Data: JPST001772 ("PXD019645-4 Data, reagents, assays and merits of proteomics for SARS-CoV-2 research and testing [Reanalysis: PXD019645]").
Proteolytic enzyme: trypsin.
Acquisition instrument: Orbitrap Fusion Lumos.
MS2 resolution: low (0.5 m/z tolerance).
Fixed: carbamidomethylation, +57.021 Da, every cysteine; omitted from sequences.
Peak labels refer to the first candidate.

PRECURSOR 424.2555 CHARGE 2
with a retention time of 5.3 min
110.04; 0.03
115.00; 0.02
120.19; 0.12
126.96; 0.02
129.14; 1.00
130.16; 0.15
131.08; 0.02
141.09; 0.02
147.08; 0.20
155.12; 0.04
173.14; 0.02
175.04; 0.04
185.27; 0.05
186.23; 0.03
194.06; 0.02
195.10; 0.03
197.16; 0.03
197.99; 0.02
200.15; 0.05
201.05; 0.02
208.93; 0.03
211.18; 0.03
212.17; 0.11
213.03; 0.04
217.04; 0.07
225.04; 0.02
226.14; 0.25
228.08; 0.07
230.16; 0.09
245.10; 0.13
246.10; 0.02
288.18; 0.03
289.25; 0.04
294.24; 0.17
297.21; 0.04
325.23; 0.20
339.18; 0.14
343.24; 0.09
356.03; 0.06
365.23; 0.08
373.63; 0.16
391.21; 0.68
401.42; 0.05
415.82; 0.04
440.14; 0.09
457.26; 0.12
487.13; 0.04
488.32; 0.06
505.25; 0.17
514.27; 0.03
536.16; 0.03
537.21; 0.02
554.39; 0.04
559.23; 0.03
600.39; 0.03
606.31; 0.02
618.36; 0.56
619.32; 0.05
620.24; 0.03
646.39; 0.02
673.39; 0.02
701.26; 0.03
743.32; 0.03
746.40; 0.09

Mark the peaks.
129.14: y1-H2O | 391.21: y3 | 618.36: y5 | 147.08: y1 | 325.23: b3-H2O | 505.25: y4 | 294.24: y2 | 373.63: y6++ | 120.19: immonium F | 457.26: b4 | 212.17: b2-H2O | 746.40: y6 | 440.14: b4-NH3 | 230.16: b2 | 343.24: b3 | 488.32: y4-NH3 | 619.32: y5 M+1 | 554.39: b5

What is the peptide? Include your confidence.
* TKLNPFK - 0.99

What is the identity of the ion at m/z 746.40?
Assignment for m/z 746.40: y6, i.e. the last 6 residues (KLNPFK), charge 1+.

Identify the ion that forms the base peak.
m/z 129.14 corresponds to y1-H2O, i.e. the last residue (K), charge 1+ after loss of water.

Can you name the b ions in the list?
b2, b3, b4 and b5.

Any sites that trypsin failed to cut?
1 altogether: after K2.